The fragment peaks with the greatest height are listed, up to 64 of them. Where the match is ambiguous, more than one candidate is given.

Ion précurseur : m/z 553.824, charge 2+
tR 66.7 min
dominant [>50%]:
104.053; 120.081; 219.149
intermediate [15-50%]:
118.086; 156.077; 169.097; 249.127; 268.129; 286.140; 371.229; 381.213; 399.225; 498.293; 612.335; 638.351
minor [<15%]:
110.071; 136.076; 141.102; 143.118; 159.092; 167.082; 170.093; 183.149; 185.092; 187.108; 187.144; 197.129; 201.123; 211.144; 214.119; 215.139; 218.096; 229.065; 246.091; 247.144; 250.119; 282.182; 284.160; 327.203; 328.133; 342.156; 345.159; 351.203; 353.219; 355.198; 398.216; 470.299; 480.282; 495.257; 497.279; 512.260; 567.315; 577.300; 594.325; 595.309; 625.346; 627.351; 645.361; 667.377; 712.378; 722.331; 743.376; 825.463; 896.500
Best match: LPALSLGLWH
Certainty: favoured, 75%
Other contenders: LPAISLGLWH (outside chance, 15%)
Peaks accounted for for the leading candidate: y_1 = 156.077; y_2 = 342.156; immonium H = 110.071; y_8 = 896.500; y_6 = 712.378; b_3 = 282.182; y_7 = 825.463; b_2 = 211.144; a_2 = 183.149; y_4 = 512.260; y_9^2 = 497.279; immonium W = 159.092; y_5 = 625.346

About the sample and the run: Digested with trypsin. How were the ions fragmented? By HCD.